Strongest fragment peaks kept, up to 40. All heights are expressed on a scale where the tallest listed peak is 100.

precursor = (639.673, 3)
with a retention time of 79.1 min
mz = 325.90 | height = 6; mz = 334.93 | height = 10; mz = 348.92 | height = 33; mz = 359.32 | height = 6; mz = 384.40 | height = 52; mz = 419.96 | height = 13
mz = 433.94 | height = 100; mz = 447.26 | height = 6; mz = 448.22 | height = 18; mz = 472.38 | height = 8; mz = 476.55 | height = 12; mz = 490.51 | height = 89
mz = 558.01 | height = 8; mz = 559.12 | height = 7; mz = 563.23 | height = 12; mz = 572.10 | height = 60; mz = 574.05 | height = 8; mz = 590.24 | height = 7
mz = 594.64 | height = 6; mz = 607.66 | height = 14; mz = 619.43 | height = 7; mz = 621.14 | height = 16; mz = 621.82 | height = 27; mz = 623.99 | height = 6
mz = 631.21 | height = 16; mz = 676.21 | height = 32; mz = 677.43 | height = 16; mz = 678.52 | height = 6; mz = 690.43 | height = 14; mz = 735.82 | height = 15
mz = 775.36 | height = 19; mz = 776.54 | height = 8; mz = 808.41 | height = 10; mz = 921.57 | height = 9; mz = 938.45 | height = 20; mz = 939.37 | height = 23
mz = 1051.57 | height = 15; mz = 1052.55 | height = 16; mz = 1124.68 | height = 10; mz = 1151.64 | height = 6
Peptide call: [TMT6plex]-QNSHAVIYVIDSADR, probability 0.99
Mods: a TMT 6/10/11-plex tag on the N-terminus; Intensity explained: 66%; Cleavages seen: 9 of 14; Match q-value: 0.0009; Source protein: ADP-ribosylation factor 1 (PAPYR_8108, A0ABQ8UBF6); Measured neutral mass: 1915.997 Da; Cleavage: one end was not made by the enzyme; Order taken from the database: Q1-N2, S3-H4, S12-R15
Peak identities: 433.94 b6²⁺; 490.51 b7²⁺; 572.10 b8²⁺; 384.40 b5²⁺; 348.92 b4²⁺; 676.21 y6; 621.82 b9²⁺; 938.45 y8; 775.36 y7; 448.22 y4; 735.82 b11²⁺; 1051.57 y9; 563.23 y5; 776.54 y7+i; 472.38 b2

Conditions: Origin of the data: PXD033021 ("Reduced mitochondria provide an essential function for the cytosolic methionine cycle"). Derived from Paratrimastix pyriformis. Sample details: material: cells; tmt channels: differential centrifugation subcellular fractions (LOPIT). The enzyme used for digestion was trypsin. Run on Orbitrap Fusion, fragmented with CID. Fragment masses are of low resolution, good to about 0.5 m/z.